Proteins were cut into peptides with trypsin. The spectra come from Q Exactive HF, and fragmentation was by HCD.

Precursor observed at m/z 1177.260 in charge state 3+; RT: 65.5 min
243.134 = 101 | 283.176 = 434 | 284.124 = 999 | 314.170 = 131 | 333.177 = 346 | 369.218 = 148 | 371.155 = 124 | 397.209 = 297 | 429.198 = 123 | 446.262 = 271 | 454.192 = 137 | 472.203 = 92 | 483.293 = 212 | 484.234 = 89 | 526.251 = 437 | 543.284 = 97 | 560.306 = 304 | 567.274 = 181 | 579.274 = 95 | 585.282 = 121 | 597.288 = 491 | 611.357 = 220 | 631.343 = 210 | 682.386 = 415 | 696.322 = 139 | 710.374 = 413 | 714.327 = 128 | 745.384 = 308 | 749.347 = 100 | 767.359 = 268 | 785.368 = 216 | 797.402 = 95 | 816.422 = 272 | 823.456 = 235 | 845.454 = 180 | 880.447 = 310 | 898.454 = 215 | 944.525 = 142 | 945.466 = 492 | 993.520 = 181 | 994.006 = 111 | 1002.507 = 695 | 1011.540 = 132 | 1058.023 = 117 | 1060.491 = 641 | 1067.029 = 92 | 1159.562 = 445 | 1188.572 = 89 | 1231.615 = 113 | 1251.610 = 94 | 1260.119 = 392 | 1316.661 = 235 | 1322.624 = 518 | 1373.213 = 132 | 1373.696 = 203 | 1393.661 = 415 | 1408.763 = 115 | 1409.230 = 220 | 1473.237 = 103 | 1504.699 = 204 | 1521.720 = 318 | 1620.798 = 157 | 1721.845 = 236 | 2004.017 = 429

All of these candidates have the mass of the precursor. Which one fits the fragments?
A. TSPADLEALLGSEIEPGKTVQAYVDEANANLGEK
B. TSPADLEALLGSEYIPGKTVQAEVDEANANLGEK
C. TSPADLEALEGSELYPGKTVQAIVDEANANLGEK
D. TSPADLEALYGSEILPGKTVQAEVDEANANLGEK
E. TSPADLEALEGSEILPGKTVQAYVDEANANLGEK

Answer A: TSPADLEALLGSEIEPGKTVQAYVDEANANLGEK.

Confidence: 0.99
Marked peaks:
243.134  int. LE
283.176  int. PGK
284.124  int. PAD
314.170  int. LEA
333.177  y3
371.155  int. SPAD
397.209  int. PADL
429.198  int. ADLE
446.262  y4
454.192  b5-H2O
472.203  b5
483.293  int. PGKTV
526.251  int. PADLE
543.284  y5-NH3
560.306  y5
567.274  b6-H2O
597.288  int. PADLEA
631.343  y6
696.322  b7-H2O
714.327  b7
745.384  y7
767.359  b8-H2O
785.368  b8
816.422  y8
880.447  b9-H2O
898.454  b9
945.466  y9
993.520  b10-H2O
1002.507  y19²⁺
1011.540  b10
1058.023  y20-H2O²⁺
1060.491  y10
1067.029  y20²⁺
1159.562  y11
1231.615  y23²⁺
1251.610  y24-NH3²⁺
1260.119  y24²⁺
1316.661  y25²⁺
1322.624  y12
1373.213  y26²⁺
1393.661  y13
1473.237  y28²⁺
1504.699  y14-NH3
1521.720  y14
1620.798  y15
1721.845  y16
2004.017  y19